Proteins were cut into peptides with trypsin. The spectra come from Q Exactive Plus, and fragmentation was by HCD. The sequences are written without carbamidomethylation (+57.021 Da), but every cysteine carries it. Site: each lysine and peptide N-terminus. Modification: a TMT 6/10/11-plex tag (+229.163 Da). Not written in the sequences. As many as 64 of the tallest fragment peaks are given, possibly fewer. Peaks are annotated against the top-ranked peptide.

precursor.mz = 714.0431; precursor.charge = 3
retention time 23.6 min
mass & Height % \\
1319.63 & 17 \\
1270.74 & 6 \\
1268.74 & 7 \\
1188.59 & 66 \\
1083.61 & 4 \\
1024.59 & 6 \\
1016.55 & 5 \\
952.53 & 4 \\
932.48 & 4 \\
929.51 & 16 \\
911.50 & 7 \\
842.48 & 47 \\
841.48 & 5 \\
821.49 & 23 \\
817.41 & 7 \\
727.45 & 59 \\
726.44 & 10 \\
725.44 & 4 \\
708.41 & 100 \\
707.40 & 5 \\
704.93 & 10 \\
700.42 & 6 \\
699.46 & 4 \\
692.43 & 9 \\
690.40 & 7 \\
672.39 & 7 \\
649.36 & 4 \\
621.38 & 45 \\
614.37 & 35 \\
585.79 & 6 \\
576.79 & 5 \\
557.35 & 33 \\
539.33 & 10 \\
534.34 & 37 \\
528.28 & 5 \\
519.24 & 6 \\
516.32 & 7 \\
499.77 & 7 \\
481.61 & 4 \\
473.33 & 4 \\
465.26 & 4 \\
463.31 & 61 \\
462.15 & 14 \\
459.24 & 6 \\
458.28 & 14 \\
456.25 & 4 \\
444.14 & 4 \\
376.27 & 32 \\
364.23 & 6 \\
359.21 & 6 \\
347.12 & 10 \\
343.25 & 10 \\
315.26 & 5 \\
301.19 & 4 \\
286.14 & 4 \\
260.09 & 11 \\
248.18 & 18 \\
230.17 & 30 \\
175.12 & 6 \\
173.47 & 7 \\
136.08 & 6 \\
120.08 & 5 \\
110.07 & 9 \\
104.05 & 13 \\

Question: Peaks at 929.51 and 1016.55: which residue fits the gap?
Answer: The observed gap, 87.04, agrees with the residue mass of serine (S), 87.03.

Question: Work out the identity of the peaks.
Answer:
* 376.27 = y1
* 463.31 = y2
* 534.34 = y3
* 621.38 = y4
* 708.41 = y5
* 821.49 = y6
* 952.53 = y7
* 359.21 = b1
* 458.28 = b2
* 557.35 = b3
* 614.37 = b4
* 727.45 = b5
* 842.48 = b6
* 929.51 = b7
* 1016.55 = b8
* 1188.59 = b10
* 1319.63 = b11
* 690.40 = y5-H2O
* 911.50 = b7-H2O
* 699.46 = a5
* 260.09 = internal SGD
* 286.14 = internal GID
* 347.12 = internal DSSG
* 104.05 = imm(M)
* 230.17 = whole tag

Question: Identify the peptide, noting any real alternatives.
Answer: EVVGIDSSGDMLSSASK
Reliability: 0.99

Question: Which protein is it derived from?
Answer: Methyltransferase domain-containing protein (CTHT_0046870, G0S9R5, Chaetomium thermophilum), residues 74 to 90.

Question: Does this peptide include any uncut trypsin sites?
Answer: No, none.